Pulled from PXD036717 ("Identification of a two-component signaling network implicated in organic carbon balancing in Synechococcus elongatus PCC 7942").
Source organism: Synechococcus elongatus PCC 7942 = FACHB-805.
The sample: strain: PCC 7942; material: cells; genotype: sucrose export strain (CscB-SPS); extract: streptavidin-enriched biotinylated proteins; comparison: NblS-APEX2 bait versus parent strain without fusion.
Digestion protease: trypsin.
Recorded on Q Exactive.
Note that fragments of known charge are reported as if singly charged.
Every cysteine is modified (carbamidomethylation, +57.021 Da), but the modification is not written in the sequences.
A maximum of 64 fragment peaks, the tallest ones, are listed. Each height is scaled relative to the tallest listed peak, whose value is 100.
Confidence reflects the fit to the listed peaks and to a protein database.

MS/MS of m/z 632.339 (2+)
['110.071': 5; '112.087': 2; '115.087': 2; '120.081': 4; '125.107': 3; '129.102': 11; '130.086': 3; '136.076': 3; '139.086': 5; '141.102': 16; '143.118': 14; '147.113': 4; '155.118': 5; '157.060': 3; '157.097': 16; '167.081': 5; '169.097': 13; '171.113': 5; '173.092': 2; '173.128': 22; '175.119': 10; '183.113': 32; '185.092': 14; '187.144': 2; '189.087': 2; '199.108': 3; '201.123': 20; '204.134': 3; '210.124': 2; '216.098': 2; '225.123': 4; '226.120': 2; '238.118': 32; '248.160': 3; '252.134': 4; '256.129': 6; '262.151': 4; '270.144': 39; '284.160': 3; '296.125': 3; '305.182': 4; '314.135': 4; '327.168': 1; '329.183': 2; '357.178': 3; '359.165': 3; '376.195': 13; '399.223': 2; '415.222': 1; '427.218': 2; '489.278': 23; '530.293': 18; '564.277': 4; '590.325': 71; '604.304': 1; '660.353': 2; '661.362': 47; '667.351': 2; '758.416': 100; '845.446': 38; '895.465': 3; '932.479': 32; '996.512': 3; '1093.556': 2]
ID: GIPTDIHPQTGK (fairly confident)
Formula: C55H90N16O18
Assigned peaks: [(147.11, "y1"), (204.13, "y2"), (305.18, "y3"), (530.29, "y5"), (667.35, "y6"), (895.47, "y8"), (996.51, "y9"), (1093.56, "y10"), (171.11, "b2"), (129.10, "y1-H2O"), (130.09, "y1-NH3"), (143.12, "a2"), (110.07, "imm H")]